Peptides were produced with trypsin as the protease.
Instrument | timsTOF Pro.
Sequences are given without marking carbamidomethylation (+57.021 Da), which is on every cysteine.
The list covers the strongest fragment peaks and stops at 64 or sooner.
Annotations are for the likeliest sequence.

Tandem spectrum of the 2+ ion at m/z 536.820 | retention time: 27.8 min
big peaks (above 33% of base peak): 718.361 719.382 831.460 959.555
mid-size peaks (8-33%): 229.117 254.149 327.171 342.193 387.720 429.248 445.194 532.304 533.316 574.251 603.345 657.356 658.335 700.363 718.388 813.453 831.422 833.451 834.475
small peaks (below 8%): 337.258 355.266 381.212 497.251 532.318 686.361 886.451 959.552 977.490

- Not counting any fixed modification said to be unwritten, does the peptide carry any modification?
  Nope.

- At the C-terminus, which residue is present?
  Lysine, written K.

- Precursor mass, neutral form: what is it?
  1071.625 Da, from (m/z − 1.00728) × 2.

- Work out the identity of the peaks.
  y5+ 532.30, y6+ 603.35, y7+ 718.36, y8+ 831.46, y9+ 959.55, b3+ 355.27, b8+ 813.45, y7-H2O+ 700.36, b3-H2O+ 337.26, int ID 229.12

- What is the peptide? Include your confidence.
  IKIDAASNLK
Assignment confidence: very high

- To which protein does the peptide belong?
  protein-tyrosine-phosphatase (SAMN05444388_102574, A0A1M5JK53), residues 225 to 234.

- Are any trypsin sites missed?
  Missed cleavage count: 1; located after K2.

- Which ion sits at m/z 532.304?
  The peak at m/z 532.304 is y5+: the last 5 residues (ASNLK), charge 1+.

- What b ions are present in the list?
  b3 and b8.